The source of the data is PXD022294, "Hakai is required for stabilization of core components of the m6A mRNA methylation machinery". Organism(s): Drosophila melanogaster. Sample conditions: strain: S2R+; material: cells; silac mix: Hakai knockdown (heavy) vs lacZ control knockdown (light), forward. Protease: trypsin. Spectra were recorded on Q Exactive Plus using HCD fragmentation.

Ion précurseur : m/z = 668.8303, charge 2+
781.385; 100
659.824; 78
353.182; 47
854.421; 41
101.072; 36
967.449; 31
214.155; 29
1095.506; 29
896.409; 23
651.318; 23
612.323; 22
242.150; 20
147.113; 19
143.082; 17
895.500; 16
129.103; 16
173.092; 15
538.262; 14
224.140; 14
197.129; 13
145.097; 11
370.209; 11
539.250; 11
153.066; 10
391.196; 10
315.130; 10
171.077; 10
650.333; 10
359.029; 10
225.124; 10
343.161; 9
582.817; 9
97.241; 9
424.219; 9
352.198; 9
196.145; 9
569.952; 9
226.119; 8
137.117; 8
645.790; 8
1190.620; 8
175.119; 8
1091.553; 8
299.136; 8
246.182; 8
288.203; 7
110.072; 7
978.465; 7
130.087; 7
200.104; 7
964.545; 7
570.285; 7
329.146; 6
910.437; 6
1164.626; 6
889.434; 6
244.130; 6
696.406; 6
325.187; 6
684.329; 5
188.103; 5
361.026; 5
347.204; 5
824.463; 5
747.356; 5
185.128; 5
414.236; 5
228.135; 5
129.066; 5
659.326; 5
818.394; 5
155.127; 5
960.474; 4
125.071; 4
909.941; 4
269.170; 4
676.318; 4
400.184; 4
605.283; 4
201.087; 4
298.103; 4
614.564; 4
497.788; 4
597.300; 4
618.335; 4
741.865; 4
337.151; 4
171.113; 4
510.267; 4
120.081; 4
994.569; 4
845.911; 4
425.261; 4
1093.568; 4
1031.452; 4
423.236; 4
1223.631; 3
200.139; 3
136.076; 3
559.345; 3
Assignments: 101.072 -> a1, 136.076 -> imm(Y), 145.097 -> int. AT-CO, 173.092 -> int. AT, 175.119 -> y1, 200.104 -> int. QA, 214.155 -> a2, 224.140 -> b2-H2O, 225.124 -> b2-NH3, 242.150 -> b2, 315.130 -> int. QAD, 347.204 -> y3, 352.198 -> b3-H2O, 353.182 -> b3-NH3, 370.209 -> b3, 391.196 -> y7^2+, 423.236 -> b4-H2O, 424.219 -> b4-NH3, 510.267 -> y4, 538.262 -> b5-H2O, 539.250 -> b5-NH3, 597.300 -> y5, 659.824 -> p-H2O^2+, 684.329 -> y6, 781.385 -> y7, 896.409 -> y8, 967.449 -> y9, 1095.506 -> y10
ID: QLQADPSSYATR
Posterior probability: 99%
Other possibilities: none found
Stretches of unproven order: Q1-L2, A10-T11
Looks chimeric with: IGGDVAQHAELVK/2 at m/z 668.87, with 147.113 -> y1, 171.113 -> b2, 228.135 -> b3, 246.182 -> y2, 343.161 -> b4, 559.345 -> y5, 696.406 -> y6, 824.463 -> y7, 895.500 -> y8, 978.465 -> b10, 994.569 -> y9, 1091.553 -> b11, 1190.620 -> b12, 1223.631 -> y12